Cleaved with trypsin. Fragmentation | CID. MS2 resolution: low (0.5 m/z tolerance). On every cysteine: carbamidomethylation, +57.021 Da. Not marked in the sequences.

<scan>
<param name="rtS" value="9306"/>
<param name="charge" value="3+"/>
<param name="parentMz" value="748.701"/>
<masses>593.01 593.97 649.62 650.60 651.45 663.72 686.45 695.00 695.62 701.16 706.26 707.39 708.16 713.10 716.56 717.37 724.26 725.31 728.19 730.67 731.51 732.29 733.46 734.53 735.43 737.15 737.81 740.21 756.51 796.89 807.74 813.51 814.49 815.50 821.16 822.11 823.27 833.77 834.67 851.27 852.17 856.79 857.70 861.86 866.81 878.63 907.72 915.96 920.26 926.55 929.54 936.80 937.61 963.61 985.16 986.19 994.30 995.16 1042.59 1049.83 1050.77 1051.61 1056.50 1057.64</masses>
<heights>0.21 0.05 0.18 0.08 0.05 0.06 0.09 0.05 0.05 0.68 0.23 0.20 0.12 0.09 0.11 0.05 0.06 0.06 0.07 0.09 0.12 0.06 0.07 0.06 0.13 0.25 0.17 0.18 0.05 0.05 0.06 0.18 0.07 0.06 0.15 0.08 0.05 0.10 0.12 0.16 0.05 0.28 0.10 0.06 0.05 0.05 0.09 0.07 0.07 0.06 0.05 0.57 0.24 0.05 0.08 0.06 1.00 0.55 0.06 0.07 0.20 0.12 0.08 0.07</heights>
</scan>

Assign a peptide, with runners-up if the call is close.
GSLDCAMVIIKNEGFMSLMK
Reliability: 99%
Alternatives: -

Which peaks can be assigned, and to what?
756.51	y6
813.51	y7 +G
1056.50	y9 +NE
593.01	y10²⁺ +K
649.62	y11²⁺ +I
706.26	y12²⁺ +I
821.16	y14²⁺ +MV
856.79	y15²⁺ +A
936.80	y16²⁺ +C
994.30	y17²⁺ +D
1050.77	y18²⁺ +L
701.16	y18³⁺
735.43	b7
716.56	b13²⁺
814.49	y7 13C

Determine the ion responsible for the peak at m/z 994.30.
Ion y17²⁺ is the peak at m/z 994.30: the last 17 residues (DCAMVIIKNEGFMSLMK), charge 2+.

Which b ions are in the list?
b7 and b13.

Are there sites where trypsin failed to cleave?
Yes, 1; the enzyme did not cut after K11.